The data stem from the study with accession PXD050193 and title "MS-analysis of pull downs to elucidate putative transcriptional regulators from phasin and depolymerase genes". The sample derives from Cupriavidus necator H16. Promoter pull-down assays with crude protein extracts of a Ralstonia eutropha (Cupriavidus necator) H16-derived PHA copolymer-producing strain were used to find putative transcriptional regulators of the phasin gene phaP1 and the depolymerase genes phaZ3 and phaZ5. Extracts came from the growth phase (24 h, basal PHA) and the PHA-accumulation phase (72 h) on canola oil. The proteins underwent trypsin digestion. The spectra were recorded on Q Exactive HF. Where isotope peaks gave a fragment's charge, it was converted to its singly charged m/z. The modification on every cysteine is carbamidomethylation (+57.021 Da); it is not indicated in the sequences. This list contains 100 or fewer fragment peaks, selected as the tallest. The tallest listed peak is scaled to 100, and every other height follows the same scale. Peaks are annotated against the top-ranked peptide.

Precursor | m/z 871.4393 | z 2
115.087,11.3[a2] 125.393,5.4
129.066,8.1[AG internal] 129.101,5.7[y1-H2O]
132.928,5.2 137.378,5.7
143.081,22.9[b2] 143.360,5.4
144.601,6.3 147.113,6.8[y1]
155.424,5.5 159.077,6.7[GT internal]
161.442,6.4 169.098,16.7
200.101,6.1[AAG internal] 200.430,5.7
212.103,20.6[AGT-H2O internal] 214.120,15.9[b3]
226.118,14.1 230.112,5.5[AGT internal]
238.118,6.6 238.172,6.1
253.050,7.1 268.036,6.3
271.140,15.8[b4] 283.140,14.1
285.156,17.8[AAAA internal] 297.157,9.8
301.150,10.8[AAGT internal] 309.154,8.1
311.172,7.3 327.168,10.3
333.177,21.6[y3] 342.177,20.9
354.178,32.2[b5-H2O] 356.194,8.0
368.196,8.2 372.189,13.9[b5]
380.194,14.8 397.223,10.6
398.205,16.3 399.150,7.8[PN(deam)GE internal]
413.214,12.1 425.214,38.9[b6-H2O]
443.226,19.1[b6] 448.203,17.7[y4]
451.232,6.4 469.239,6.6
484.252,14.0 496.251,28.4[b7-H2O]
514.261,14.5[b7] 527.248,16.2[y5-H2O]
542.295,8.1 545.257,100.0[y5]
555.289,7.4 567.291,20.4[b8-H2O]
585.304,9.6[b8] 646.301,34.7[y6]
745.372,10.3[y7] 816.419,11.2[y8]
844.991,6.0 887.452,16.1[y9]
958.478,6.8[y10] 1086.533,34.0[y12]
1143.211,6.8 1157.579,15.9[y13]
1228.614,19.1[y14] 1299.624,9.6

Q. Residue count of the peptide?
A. 21 residues long.

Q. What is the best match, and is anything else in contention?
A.
- AAAGTAAAAGAAAAVTPN(deam)GEK, firm, 99%

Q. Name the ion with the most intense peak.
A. The ion y5 gives the peak at m/z 545.257; it corresponds to the last 5 residues (PNGEK), charge 1+.

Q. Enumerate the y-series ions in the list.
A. y1, y3, y4, y5, y6, y7, y8, y9, y10, y12, y13 and y14.